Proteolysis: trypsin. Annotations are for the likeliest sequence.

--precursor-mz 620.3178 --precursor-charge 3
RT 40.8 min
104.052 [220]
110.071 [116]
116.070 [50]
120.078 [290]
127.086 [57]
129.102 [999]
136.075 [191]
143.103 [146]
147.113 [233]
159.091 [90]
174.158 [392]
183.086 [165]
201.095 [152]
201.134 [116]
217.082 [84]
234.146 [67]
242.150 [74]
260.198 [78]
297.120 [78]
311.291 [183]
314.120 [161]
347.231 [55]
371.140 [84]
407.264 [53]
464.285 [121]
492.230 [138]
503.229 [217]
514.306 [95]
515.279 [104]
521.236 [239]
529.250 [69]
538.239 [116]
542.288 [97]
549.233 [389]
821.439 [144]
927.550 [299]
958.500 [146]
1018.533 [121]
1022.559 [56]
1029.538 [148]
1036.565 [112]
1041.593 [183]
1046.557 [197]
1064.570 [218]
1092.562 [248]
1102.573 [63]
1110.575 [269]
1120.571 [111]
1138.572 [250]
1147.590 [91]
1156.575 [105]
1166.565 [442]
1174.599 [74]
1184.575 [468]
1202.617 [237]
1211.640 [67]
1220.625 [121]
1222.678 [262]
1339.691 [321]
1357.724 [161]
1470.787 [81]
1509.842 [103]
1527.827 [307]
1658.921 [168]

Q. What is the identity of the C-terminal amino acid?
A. Lysine, written K.

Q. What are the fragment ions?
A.
147.113 y1 +K
260.198 y2 +I
407.264 y3 +F
821.439 y7
958.500 y8 +H
1029.538 y9 +A
515.279 y9++
1357.724 y12 +QSL
1470.787 y13 +I
1527.827 y14 +G
129.102 y1-H2O
1211.640 y11-H2O
1339.691 y12-H2O
314.120 b3-H2O
371.140 b4-H2O
104.052 immonium M
110.071 immonium H
120.078 immonium F

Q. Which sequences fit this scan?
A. EAMGIQSLAHTSPEFIK [0.99]

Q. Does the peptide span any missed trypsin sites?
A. Count: 0.